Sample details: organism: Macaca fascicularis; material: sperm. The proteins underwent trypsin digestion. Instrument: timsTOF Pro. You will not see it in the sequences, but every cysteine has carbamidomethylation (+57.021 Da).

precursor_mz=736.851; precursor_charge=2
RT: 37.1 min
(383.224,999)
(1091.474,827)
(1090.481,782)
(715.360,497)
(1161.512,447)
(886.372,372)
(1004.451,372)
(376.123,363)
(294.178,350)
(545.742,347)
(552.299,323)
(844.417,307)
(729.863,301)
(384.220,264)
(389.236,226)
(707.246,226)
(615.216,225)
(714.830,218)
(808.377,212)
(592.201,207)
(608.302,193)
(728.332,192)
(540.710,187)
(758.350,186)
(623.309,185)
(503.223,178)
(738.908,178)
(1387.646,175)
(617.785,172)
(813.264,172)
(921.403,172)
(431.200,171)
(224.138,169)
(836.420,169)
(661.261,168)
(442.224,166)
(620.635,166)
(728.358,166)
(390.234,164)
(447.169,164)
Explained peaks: 389.236 -> y3, 552.299 -> y4, 715.360 -> y5, 1090.481 -> y8, 545.742 -> y8++, 1161.512 -> y9, 383.224 -> b4, 758.350 -> b7, 921.403 -> b8, 294.178 -> b3-H2O, 728.332 -> prec-NH3++, 376.123 -> internal SCQ, 615.216 -> internal CQYY, 1091.474 -> y8 isotope
Best hit: PTLASCQYYLEK
Est. probability: 90%
Mods: only the fixed ones; Molecular formula: C66H101N15O21S; Matched intensity: 52%; Backbone bonds with an ion: 5 of 11; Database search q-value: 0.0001; Precursor neutral mass: 1471.687 Da; Termini: one end was not made by the enzyme; Residues the ladder does not order: P1-L3, S5-Q7, L10-K12